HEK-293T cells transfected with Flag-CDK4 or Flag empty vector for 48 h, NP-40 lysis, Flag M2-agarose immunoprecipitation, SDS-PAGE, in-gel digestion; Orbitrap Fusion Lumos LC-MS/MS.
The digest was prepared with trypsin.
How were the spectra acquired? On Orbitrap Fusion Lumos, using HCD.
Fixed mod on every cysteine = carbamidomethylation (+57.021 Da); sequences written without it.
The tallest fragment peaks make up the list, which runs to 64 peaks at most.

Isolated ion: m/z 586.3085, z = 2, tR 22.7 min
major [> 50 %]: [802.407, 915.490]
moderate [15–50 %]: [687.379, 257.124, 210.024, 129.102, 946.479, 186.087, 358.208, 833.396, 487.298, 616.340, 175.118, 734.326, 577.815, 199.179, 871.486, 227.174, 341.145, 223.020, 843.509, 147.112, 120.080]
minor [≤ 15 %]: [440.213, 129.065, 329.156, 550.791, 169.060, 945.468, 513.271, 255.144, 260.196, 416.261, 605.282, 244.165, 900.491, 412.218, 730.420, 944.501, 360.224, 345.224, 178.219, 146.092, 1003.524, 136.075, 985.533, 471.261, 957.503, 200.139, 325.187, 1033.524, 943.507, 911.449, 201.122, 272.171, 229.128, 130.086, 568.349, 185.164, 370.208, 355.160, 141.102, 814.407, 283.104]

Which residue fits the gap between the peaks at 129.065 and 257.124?
With a residue mass of 128.059, glutamine (Q) matches the gap of 128.059.

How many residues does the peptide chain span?
The peptide has 12 residues.

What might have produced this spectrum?
* AGQLDAEAAGLR (prob. 0.99)

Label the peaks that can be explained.
b2 at 129.065, y1 at 175.118, a3 at 229.128, b3 at 257.124, y3 at 345.224, b4 at 370.208, y4 at 416.261, y5 at 487.298, y10-H2O^2 at 513.271, y11^2 at 550.791, y6 at 616.340, y7 at 687.379, y8 at 802.407, y9 at 915.490

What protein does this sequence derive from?
Leucine zipper putative tumor suppressor 2 (LZTS2, Q9BRK4), residues 527 to 538.

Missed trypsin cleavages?
No missed cleavages.

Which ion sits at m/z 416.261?
That's y4 at m/z 416.261, in other words the last 4 residues (AGLR), charge 1+.

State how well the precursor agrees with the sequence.
Error +2.7 ppm vs. calculated m/z 586.3069.